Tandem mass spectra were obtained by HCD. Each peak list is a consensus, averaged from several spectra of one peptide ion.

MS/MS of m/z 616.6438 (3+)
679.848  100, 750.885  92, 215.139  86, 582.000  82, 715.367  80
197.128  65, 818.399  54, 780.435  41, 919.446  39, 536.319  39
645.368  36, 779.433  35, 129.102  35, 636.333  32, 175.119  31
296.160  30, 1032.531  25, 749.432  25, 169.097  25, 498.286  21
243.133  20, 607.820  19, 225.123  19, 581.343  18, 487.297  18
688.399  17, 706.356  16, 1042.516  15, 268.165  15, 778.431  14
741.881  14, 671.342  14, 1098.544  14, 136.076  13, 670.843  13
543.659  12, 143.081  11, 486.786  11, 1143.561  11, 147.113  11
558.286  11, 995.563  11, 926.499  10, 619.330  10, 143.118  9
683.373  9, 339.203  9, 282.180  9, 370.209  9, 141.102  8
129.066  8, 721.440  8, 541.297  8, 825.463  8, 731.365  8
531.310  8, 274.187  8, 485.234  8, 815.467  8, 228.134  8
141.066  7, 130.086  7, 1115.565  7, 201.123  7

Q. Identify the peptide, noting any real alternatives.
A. ELAAS(cam)GVMLTSDENVVR
Conf.: confident

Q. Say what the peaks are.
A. 175.119 [y1] | 215.139 [a2] | 225.123 [b2-H2O] | 243.133 [b2] | 274.187 [y2] | 296.160 [b3-H2O] | 487.297 [y4] | 731.365 [y6] | 818.399 [y7] | 919.446 [y8] | 1032.531 [y9]

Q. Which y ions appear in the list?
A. y1, y2, y4, y6, y7, y8 and y9.

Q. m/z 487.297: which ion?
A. What appears at m/z 487.297 is y4, namely the last 4 residues (NVVR), charge 1+.